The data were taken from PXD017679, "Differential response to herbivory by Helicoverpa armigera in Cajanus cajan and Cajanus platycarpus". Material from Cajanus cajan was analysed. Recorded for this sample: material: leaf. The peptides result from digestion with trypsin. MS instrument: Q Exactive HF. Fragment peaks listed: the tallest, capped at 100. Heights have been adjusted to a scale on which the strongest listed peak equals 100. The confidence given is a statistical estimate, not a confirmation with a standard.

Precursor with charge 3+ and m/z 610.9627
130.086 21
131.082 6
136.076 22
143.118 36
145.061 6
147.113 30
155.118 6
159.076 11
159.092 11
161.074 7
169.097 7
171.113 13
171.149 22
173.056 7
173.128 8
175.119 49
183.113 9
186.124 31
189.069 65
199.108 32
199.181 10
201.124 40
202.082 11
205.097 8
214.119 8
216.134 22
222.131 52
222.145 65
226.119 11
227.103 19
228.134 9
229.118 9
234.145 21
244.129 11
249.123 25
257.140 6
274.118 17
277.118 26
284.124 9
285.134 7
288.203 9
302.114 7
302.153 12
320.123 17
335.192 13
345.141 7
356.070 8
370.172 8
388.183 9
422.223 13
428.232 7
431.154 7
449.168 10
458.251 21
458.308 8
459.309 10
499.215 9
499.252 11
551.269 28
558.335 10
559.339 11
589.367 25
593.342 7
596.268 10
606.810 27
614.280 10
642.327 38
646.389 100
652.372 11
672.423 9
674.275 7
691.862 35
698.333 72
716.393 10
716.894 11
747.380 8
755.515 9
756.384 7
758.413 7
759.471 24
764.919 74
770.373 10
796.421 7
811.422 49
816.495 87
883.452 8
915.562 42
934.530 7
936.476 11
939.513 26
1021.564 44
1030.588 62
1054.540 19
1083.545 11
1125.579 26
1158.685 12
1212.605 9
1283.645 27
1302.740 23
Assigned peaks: {"y1 +K": 147.113, "y2 +S": 234.145, "y3 +T": 335.192, "y4 +S": 422.223, "y5 +E": 551.269, "y6 +F": 698.333, "y7 +I": 811.422, "y8 +K": 939.513, "y9 +D": 1054.540, "y10 +A": 1125.579, "y11 +S": 1212.605, "y11 2+": 606.810, "y12 +A": 1283.645, "y12 2+": 642.327, "y13 2+ +V": 691.862, "y14 2+ +E": 756.384, "b2 +DG": 173.056, "b3 +F": 320.123, "b4 +E": 449.168, "y1-NH3": 130.086, "y2-H2O": 216.134, "y3-H2O 2+": 159.092, "y14-H2O 2+": 747.380, "b3-H2O": 302.114, "b4-H2O": 431.154, "a2": 145.061, "int(ASAD)": 345.141}
ID: DGFEVASADKIFESTSK (confidence 0.99)
Mods: none
Calculated mass: 1829.8683 Da
Mass error: -1.1 ppm
Protein: 2-oxoadipate dioxygenase/decarboxylase (KK1_012090, A0A151TFJ7)
Species: Cajanus cajan